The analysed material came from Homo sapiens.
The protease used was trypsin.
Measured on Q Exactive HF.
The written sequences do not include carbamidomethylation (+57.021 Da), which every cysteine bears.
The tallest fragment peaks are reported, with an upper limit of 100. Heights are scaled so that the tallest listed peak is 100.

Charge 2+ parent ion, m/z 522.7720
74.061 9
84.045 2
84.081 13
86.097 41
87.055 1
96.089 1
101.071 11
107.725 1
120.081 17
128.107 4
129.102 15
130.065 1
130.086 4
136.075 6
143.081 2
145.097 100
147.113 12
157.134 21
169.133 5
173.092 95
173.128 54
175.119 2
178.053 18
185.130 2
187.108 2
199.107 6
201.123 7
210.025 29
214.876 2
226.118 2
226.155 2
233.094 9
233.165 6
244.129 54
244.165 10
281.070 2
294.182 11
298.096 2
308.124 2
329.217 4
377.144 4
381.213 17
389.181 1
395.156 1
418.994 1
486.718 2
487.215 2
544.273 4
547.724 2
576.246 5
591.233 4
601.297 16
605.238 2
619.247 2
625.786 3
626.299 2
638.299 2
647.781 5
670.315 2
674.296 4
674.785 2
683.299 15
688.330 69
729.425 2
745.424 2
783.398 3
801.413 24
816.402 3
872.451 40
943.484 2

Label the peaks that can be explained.
y1 +K = 147.113 | y2 +F = 294.182 | y3 +S = 381.213 | y4 +Y = 544.273 | y5 +G = 601.297 | y6 +S = 688.330 | y7 +I = 801.413 | y8 +A = 872.451 | y9 +A = 943.484 | b2 +TA = 173.092 | b3 +A = 244.129 | y1-H2O = 129.102 | y1-NH3 = 130.086 | y6-H2O = 670.315 | y7-H2O = 783.398 | b3-H2O = 226.118 | a1 = 74.061 | a2 = 145.097 | int AA = 143.081 | int AI-CO = 157.134 | int IS-CO = 173.128 | int AI = 185.130 | int IS = 201.123 | int SGY = 308.124 | int SGYS = 395.156 | immonium K-NH3 = 84.081 | immonium L/I = 86.097 | immonium F = 120.081 | immonium Y = 136.075

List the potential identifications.
TAAISGYSFK (confidence 99%)

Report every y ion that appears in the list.
y1, y2, y3, y4, y5, y6, y7, y8 and y9.

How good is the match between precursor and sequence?
That is an error of +0.7 ppm, since the calculated m/z is 522.7717.